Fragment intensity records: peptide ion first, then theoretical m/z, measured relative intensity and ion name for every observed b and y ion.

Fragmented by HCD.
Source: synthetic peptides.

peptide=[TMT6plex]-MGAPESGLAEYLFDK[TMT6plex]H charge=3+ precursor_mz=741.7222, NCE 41
156.0768|32 [y(1)] 257.1710|10 [y(2)++] 314.6844|7 [y(3)++] 361.2107|11 [b(1)] 388.2186|13 [y(4)++]
418.2321|15 [b(2)] 444.7607|6 [y(5)++] 489.2693|100 [b(3)] 513.3347|51 [y(2)] 526.2924|2 [y(6)++]
586.3220|2 [b(4)] 628.3616|20 [y(3)] 715.3646|23 [b(5)] 775.4300|31 [y(4)] 802.3967|12 [b(6)]
859.4181|94 [b(7)] 888.5141|13 [y(5)] 972.5022|18 [b(8)] 1043.5393|10 [b(9)] 1051.5774|7 [y(6)]
1172.5819|13 [b(10)] 1180.6200|3 [y(7)] 1251.6571|3 [y(8)] 1335.6453|2 [b(11)]

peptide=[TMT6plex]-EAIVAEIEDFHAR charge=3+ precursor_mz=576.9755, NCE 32
175.1190|9 [y(1)] 192.1111|5 [y(3)++] 246.1561|13 [y(2)] 265.6453|7 [y(4)++] 323.1588|7 [y(5)++]
359.2128|4 [b(1)] 383.2150|17 [y(3)] 387.6801|10 [y(6)++] 430.2499|26 [b(2)] 444.2221|17 [y(7)++]
508.7434|3 [y(8)++] 530.2834|37 [y(4)] 543.3340|98 [b(3)] 544.2620|4 [y(9)++] 593.7962|1 [y(10)++]
642.4024|89 [b(4)] 645.3104|53 [y(5)] 713.4395|62 [b(5)] 742.3851|2 [b(11)++] 774.3529|100 [y(6)]
842.4821|94 [b(6)] 887.4370|45 [y(7)] 955.5662|6 [b(7)] 1016.4796|23 [y(8)] 1084.6088|2 [b(8)]
1087.5167|20 [y(9)] 1186.5851|2 [y(10)] 1199.6357|4 [b(9)] 1346.7041|1 [b(10)]

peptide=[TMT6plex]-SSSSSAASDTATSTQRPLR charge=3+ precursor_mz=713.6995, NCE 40
175.1190|84 [y(1)] 271.1821|6 [y(4)++] 317.2022|13 [b(1)] 385.2558|59 [y(3)] 385.7352|3 [y(6)++]
429.2512|11 [y(7)++] 479.7751|8 [y(8)++] 491.2663|15 [b(3)] 515.2936|9 [y(9)++] 565.8174|99 [y(10)++]
578.2983|26 [b(4)] 665.3303|73 [b(5)] 666.8469|7 [y(12)++] 702.3655|7 [y(13)++] 736.3675|100 [b(6)]
737.8840|4 [y(14)++] 770.4631|4 [y(6)] 781.4001|4 [y(15)++] 807.4046|56 [b(7)] 824.9161|5 [y(16)++]
857.4952|7 [y(7)] 877.9213|6 [b(16)++] 894.4366|17 [b(8)] 911.9481|16 [y(18)++] 926.4478|4 [b(17)++]
958.5428|6 [y(8)] 982.9897|16 [b(18)++] 1009.4636|51 [b(9)] 1110.5112|7 [b(10)] 1130.6277|9 [y(10)]
1181.5483|6 [b(11)]

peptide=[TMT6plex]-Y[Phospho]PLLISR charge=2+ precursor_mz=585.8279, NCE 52
175.1190|59 [y(1)] 262.1510|24 [y(2)] 375.2350|11 [y(3)] 473.1999|100 [b(1)] 488.3191|9 [y(4)]
570.2526|25 [b(2)] 601.4032|3 [y(5)] 683.3367|36 [b(3)] 698.4559|11 [y(6)] 796.4208|5 [b(4)]

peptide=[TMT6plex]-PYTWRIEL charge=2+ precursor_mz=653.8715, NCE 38
132.1019|12 [y(1)] 261.1445|10 [y(2)] 374.2286|4 [y(3)] 467.2608|92 [b(5)++] 490.2863|51 [b(2)]
523.8029|13 [b(6)++] 530.3297|11 [y(4)] 588.3242|57 [b(7)++] 591.3340|100 [b(3)] 716.4090|15 [y(5)]
777.4133|25 [b(4)] 817.4567|17 [y(6)] 980.5200|18 [y(7)]

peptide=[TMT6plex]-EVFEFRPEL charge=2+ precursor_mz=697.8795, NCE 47
132.1019|3 [y(1)] 261.1445|4 [y(2)] 358.1973|28 [y(3)] 359.2128|100 [b(1)] 458.2812|67 [b(2)]
514.2984|3 [y(4)] 519.2845|3 [b(6)++] 605.3496|44 [b(3)] 661.3668|15 [y(5)] 734.3922|43 [b(4)]
790.4094|1 [y(6)] 881.4606|7 [b(5)] 937.4778|3 [y(7)] 1036.5463|3 [y(8)] 1037.5618|2 [b(6)]

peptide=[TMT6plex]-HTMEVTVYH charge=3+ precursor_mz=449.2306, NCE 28
156.0768|100 [y(1)] 184.1182|2 [b(1)++] 234.6420|18 [b(2)++] 260.1317|2 [y(4)++] 300.1623|5 [b(3)++]
319.1401|34 [y(2)] 364.6836|28 [b(4)++] 367.2291|24 [b(1)] 414.2178|6 [b(5)++] 418.2085|9 [y(3)]
464.7416|7 [b(6)++] 468.2768|37 [b(2)] 519.2562|26 [y(4)] 599.3173|11 [b(3)] 618.3246|17 [y(5)]
728.3599|27 [b(4)] 747.3672|15 [y(6)] 827.4283|5 [b(5)] 878.4077|2 [y(7)] 928.4760|5 [b(6)]

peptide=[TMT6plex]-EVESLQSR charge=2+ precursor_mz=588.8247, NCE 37
175.1190|70 [y(1)] 262.1510|14 [y(2)] 359.2128|63 [b(1)] 390.2096|6 [y(3)] 458.2812|26 [b(2)]
503.2936|8 [y(4)] 587.3238|60 [b(3)] 590.3256|60 [y(5)] 674.3558|100 [b(4)] 719.3682|26 [y(6)]
787.4399|65 [b(5)] 818.4366|68 [y(7)] 915.4985|43 [b(6)]

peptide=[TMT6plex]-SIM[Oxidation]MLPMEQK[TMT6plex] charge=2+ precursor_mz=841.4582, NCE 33
317.2022|55 [b(1)] 376.2757|43 [y(1)] 430.2863|62 [b(2)] 504.3343|39 [y(2)] 577.3217|13 [b(3)]
633.3769|22 [y(3)] 708.3622|19 [b(4)] 764.4174|5 [y(4)] 821.4462|29 [b(5)] 861.4702|100 [y(5)]
974.5542|13 [y(6)] 1049.5396|4 [b(7)] 1105.5947|9 [y(7)] 1178.5820|3 [b(8)] 1252.6301|6 [y(8)]

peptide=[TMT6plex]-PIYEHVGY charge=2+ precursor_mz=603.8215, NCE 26
182.0812|7 [y(1)] 239.1026|3 [y(2)] 338.1711|5 [y(3)] 435.2396|100 [b(5)++] 440.3070|2 [b(2)]
475.2299|4 [y(4)] 484.7738|36 [b(6)++] 603.3704|5 [b(3)] 732.4130|46 [b(4)] 869.4719|26 [b(5)]